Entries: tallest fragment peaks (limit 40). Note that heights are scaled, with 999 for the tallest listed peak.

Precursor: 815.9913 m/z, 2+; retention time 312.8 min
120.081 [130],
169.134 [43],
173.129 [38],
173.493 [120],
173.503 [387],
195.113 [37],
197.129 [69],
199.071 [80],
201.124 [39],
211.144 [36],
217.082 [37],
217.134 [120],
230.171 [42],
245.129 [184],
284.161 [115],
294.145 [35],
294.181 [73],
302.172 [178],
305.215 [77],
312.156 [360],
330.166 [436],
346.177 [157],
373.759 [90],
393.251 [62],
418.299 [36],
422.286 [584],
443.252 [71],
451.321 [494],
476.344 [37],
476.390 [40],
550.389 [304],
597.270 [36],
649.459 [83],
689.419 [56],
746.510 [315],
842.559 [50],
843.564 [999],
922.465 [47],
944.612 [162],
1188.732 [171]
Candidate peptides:
  [Acetyl]-SSILPFTPPVVK[TMTpro] (confidence 99%)
Molecular formula: C72[13C]7H128N14[15N]2O20
Calculated mass: 1629.9666 Da
Mass error: +0.9 ppm
Bond coverage: 9 of 11
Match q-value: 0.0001
Source protein: Mothers against decapentaplegic homolog 2 (Smad2, Q62432)
Residues: 2-13
Order not shown by the fragments: S1-S2, P5-F6
Peak annotations: 120.081 imm. F | 169.134 int. PV-CO | 173.129 int. SI-CO | 195.113 int. PP | 197.129 int. PV | 199.071 b(2)-H2O | 201.124 int. SI | 211.144 int. LP | 217.082 b(2) | 217.134 int. PF-CO | 245.129 int. PF | 294.181 int. PPV | 302.172 a(3) | 305.215 intact tag | 312.156 b(3)-H2O | 330.166 b(3) | 346.177 int. PFT | 393.251 int. PPVV | 443.252 b(4) | 451.321 y(1) | 550.389 y(2) | 649.459 y(3) | 746.510 y(4) | 843.564 y(5) | 944.612 y(6) | 1188.732 y(8)

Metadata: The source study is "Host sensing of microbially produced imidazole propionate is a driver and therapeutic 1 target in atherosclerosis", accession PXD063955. Species of origin: Mus musculus. Proteins were proteolysed with trypsin. Recorded with HCD fragmentation (instrument: Orbitrap Fusion).